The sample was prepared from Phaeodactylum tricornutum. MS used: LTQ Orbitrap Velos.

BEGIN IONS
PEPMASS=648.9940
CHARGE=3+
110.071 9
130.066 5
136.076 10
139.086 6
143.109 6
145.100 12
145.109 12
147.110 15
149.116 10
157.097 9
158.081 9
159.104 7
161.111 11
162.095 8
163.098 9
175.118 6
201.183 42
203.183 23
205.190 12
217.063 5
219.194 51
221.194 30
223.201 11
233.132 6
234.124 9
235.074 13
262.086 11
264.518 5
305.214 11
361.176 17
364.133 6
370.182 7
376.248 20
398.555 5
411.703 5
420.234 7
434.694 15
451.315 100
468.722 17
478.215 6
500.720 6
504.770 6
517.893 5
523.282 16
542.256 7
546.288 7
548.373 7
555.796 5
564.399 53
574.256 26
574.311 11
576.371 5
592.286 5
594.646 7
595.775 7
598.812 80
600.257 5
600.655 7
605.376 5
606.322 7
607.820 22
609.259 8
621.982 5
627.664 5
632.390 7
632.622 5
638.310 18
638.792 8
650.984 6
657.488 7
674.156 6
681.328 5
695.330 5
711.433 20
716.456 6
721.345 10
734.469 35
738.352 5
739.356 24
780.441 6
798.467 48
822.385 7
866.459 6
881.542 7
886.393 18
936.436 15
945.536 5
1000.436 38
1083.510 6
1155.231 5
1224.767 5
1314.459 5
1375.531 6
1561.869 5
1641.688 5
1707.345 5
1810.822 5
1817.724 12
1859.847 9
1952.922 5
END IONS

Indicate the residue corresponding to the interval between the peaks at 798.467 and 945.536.
Observed difference: 147.069. Matching residue: phenylalanine (F). Residue mass: 147.068.

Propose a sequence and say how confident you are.
[+304.2054]-AM[+15.9949]DTM[+15.9949]NFSM[+15.9949]IK[+304.2054]
Posterior probability: 99%

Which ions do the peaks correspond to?
451.315 (y1) | 564.399 (y2) | 711.433 (y3) | 798.467 (y4) | 945.536 (y5) | 376.248 (b1) | 523.282 (b2) | 638.310 (b3) | 739.356 (b4) | 886.393 (b5) | 1000.436 (b6) | 734.469 (y4-CH4SO) | 881.542 (y5-CH4SO) | 574.311 (b3-CH4SO) | 721.345 (b4-H2O) | 822.385 (b5-CH4SO) | 936.436 (b6-CH4SO) | 1083.510 (b7-CH4SO) | 627.664 (precursor-CH4SO+++) | 305.214 (cleaved tag)

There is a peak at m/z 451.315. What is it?
What appears at m/z 451.315 is y1, namely the last residue (K), charge 1+.

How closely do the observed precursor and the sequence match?
The calculated value is m/z 648.9945, and the resulting error is -0.7 ppm.

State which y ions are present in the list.
y1, y2, y3, y4 and y5.

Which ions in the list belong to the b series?
b1, b2, b3, b4, b5 and b6.